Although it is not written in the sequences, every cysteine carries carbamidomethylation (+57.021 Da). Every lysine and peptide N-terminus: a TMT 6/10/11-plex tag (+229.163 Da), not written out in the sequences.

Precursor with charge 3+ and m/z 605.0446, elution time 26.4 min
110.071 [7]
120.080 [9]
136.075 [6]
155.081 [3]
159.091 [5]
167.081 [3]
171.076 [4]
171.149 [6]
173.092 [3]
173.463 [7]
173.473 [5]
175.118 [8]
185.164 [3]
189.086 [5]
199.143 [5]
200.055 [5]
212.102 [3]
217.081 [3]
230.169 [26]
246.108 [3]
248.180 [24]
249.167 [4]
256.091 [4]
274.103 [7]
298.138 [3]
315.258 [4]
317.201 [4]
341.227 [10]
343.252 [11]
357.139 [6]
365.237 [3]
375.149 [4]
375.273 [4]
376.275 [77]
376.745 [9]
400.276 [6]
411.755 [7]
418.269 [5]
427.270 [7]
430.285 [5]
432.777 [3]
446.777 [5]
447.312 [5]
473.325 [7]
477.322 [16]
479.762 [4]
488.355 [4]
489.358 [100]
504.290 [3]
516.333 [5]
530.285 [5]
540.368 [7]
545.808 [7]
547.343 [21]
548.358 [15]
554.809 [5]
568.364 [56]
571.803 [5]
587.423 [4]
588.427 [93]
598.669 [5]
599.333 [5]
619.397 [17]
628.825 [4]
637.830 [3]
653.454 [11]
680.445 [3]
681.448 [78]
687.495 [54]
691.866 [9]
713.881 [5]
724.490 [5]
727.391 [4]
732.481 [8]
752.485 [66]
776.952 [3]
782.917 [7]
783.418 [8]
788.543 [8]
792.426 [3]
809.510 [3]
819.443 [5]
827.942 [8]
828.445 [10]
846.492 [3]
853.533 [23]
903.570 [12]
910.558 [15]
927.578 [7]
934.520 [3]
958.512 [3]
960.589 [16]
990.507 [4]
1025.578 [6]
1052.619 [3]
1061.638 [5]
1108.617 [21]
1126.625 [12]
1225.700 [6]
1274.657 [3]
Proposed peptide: IGPALATGN(deam)TVVLK
Probability correct: 99%
Monoisotopic mass: 1812.1126 Da
Bond coverage: 12 of 13
Order taken from the database: P3-A4
Peak identities:
376.28: y(1)+
489.36: y(2)+
588.43: y(3)+
687.50: y(4)+
788.54: y(5)+
903.57: y(6)+
960.59: y(7)+
1061.64: y(8)+
343.25: b(1)+
400.28: b(2)+
568.36: b(4)+
681.45: b(5)+
752.49: b(6)+
853.53: b(7)+
910.56: b(8)+
1025.58: b(9)+
1126.63: b(10)+
1225.70: b(11)+
1108.62: b(10)-H2O+
315.26: a(1)+
540.37: a(4)+
653.45: a(5)+
724.49: a(6)+
155.08: internal-GP
171.15: internal-VV-CO
173.09: internal-AT
189.09: internal-N(deam)T-CO
199.14: internal-VV
217.08: internal-N(deam)T
256.09: internal-TGN(deam)-H2O
274.10: internal-TGN(deam)
375.15: internal-TGN(deam)T
230.17: whole tag

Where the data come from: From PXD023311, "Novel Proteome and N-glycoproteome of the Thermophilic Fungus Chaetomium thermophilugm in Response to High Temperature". The sample comes from Thermochaetoides thermophila. Sample details: strain: CGMCC 3.17990; material: mycelium; medium: CCM medium; time: 3 days growth; temperature: 30, 50 and 55 °C mixed in one TMT set; fraction: 14. The digestion used trypsin. Measured on Q Exactive Plus (HCD).